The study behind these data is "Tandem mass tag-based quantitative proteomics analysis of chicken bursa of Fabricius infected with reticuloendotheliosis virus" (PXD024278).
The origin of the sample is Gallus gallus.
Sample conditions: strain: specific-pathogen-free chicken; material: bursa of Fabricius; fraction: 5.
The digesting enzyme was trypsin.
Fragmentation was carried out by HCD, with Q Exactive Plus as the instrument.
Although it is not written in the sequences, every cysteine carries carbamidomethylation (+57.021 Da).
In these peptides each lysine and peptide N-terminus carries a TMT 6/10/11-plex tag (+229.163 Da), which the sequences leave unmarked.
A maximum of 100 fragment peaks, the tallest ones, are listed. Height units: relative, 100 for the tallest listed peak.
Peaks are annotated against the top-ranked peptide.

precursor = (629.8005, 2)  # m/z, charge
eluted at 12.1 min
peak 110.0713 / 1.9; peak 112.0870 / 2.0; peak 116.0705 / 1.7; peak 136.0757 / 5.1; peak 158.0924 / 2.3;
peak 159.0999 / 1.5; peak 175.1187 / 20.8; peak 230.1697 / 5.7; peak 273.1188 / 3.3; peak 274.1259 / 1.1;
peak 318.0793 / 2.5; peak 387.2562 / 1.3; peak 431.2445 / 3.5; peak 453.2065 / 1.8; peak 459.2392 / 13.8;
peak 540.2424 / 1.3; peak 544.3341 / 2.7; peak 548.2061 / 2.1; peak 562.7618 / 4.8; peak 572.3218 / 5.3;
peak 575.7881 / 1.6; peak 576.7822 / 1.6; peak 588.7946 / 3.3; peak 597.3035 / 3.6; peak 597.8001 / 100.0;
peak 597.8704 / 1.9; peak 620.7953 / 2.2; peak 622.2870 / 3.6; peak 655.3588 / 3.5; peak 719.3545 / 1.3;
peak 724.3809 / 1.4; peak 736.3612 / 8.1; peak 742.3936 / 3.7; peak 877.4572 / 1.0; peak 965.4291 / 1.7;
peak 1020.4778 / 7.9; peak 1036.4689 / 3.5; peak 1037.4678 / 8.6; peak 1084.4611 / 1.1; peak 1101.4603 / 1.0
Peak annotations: [(175.1187, "y1 +R"), (453.2065, "y3 +YD"), (540.2424, "y4 +S"), (459.2392, "b3 +GGD"), (572.3218, "b4 +L"), (719.3545, "b5 +M(ox)"), (1084.4611, "b8 +SYD"), (158.0924, "y1-NH3"), (273.1188, "y2-NH3"), (736.3612, "y6-CH4SO"), (655.3588, "b5-CH4SO"), (742.3936, "b6-CH4SO"), (1020.4778, "b8-CH4SO"), (431.2445, "a3"), (597.8001, "precursor-CH4SO(2+)"), (620.7953, "precursor-H2O(2+)"), (112.0870, "R-NH3 immonium"), (136.0757, "Y immonium"), (230.1697, "whole tag")]
Candidate sequences: {"GGDLM(ox)SYDR": "99%"}
Modified residues: oxidation on M5; Elemental formula: C49[13C]4H84N13[15N]O19S; Theoretical neutral mass: 1257.5862 Da; Precursor mass error: +0.2 ppm; Matched intensity: 79%; Backbone bonds with an ion: 5 of 8; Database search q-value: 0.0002; Order taken from the database: G1-D3, Y7-D8